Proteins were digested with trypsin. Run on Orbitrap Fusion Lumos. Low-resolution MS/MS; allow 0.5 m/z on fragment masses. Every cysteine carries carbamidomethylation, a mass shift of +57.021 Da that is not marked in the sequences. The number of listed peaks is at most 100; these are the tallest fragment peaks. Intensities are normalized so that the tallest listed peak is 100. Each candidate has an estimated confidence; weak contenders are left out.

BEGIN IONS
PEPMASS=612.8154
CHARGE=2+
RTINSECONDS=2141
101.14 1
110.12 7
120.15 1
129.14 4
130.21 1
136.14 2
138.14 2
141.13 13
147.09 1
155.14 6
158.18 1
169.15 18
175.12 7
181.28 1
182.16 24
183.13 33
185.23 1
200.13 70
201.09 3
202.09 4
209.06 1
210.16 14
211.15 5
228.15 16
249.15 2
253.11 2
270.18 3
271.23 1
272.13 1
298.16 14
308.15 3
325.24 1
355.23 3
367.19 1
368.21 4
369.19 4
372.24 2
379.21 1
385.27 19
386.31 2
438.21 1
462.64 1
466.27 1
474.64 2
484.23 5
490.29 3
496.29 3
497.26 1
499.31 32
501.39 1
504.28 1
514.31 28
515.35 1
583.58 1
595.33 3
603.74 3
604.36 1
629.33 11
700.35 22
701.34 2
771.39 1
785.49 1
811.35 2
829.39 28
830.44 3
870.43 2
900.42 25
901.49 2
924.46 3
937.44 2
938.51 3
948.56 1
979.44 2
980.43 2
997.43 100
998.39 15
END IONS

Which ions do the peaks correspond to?
175.12 y1 +R; 385.27 y3 +PL; 514.31 y4 +E; 629.33 y5 +D; 700.35 y6 +A; 829.39 y7 +E; 900.42 y8 +A; 997.43 y9 +P; 499.31 y9 2+; 228.15 b2 +QV; 270.18 y2-H2O; 496.29 y4-H2O; 811.35 y7-H2O; 490.29 y9-H2O 2+; 210.16 b2-H2O; 308.15 b3-NH3; 200.13 a2; 603.74 precursor-H2O 2+; 386.31 y3 M+1; 515.35 y4 M+1; 701.34 y6 M+1; 830.44 y7 M+1; 901.49 y8 M+1; 998.39 y9 M+1

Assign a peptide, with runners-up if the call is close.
{"QVPAEADEPLR": "99%"}

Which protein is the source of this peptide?
N-acetyltransferase domain-containing protein (SPN3US_0191, G5DET4), residues 148 to 158.

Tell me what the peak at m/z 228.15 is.
m/z 228.15 is due to b2, that is, the first 2 residues (QV), charge 1+.

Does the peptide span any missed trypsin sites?
Missed sites: 0.